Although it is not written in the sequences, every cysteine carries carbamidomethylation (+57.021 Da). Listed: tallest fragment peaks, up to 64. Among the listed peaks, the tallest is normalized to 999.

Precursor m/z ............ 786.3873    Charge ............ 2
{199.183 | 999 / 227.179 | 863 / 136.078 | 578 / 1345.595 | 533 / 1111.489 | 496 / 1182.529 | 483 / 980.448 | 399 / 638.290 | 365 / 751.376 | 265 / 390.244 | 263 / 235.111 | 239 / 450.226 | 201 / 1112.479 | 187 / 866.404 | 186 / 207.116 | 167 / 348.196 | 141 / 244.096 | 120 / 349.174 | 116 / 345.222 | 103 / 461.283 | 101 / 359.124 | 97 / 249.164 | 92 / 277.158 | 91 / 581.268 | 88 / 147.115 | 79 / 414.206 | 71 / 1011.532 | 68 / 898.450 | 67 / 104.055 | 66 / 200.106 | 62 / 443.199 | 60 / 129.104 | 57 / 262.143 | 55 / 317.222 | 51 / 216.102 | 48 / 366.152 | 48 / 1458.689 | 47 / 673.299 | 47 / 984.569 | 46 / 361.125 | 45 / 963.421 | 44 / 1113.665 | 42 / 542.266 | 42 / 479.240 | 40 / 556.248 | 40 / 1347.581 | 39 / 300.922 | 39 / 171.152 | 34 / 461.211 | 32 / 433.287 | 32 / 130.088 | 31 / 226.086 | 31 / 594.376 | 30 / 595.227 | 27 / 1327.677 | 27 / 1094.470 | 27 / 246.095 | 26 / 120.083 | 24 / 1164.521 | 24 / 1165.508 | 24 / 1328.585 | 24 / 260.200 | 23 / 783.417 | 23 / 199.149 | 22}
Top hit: ILYAMNDLGMTSDK - high
Mods: none; Precursor error: +14.6 ppm; Protein: DNA gyrase subunit A (gyrA, A0A2X0Q2P5); Measured neutral mass: 1570.760 Da; Stretches of unproven order: none
Annotated peaks: 199.183 = a2+ | 227.179 = b2+ | 136.078 = imm Y | 1345.595 = y12+ | 1111.489 = y10+ | 1182.529 = y11+ | 980.448 = y9+ | 638.290 = y6+ | 751.376 = y7+ | 390.244 = b3+ | 235.111 = int YA | 450.226 = y4+ | 866.404 = y8+ | 207.116 = int YA-CO | 348.196 = int LYA | 349.174 = y3+ | 461.283 = b4+ | 249.164 = int LY-CO | 277.158 = int LY | 581.268 = y5+ | 147.115 = y1+ | 104.055 = imm M | 129.104 = y1-H2O+ | 262.143 = y2+ | 366.152 = int YAM | 1458.689 = y13+ | 673.299 = y12++ | 361.125 = int MND | 963.421 = y9-NH3+ | 479.240 = int LYAM | 556.248 = y10++ | 433.287 = a4+ | 130.088 = y1-NH3+ | 1094.470 = y10-NH3+ | 246.095 = int MN | 1164.521 = y11-H2O+ | 1165.508 = y11-NH3+

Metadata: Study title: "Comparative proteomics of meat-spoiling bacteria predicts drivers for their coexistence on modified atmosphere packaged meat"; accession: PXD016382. Experimental condition: material: bacterial cells; medium: meat simulation medium; time: exponential growth phase. Proteins were proteolysed with trypsin. Fragment spectra were generated by HCD and measured on Q Exactive HF-X.